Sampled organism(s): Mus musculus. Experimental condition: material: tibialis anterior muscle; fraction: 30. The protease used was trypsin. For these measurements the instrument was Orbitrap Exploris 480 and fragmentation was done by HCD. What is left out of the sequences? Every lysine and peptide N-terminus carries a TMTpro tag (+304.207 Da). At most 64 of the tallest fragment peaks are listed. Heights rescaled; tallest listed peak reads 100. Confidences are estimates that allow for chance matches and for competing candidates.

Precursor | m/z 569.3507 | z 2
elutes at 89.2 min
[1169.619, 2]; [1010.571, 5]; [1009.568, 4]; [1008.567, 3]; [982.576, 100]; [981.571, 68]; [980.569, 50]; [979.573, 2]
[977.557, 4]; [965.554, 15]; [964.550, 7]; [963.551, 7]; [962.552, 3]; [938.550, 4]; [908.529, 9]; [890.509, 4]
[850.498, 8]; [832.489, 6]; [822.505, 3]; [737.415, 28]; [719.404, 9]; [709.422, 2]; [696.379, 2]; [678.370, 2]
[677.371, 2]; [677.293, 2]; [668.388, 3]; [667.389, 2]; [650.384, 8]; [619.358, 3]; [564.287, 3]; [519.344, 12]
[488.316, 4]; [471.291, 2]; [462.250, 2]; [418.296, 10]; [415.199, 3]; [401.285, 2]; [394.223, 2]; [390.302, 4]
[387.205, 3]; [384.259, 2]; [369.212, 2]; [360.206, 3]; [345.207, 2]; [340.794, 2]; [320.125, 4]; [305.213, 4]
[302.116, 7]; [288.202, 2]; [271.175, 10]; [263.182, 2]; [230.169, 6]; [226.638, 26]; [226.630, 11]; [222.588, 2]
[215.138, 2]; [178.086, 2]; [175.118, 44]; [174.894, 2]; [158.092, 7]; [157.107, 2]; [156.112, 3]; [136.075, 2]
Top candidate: LTMSILR (99%)
Monoisotopic mass: 1136.6912 Da
Precursor mass error: -3.8 ppm
Matched intensity: 33%
Bond coverage: 6 of 6
Source protein: E3 ubiquitin-protein ligase RNF123 (Rnf123, Q5XPI3)
Location: 407-413
Measured neutral mass: 1136.687 Da
Order not shown by the fragments: none
What each peak is: 175.118 [y1], 288.202 [y2], 401.285 [y3], 488.316 [y4], 619.358 [y5], 418.296 [b1], 519.344 [b2], 650.384 [b3], 737.415 [b4], 850.498 [b5], 157.107 [y1-H2O], 158.092 [y1-NH3], 271.175 [y2-NH3], 384.259 [y3-NH3], 471.291 [y4-NH3], 719.404 [b4-H2O], 832.489 [b5-H2O], 390.302 [a1], 709.422 [a4], 822.505 [a5], 302.116 [internal TMS-H2O], 320.125 [internal TMS], 305.213 [tag ion]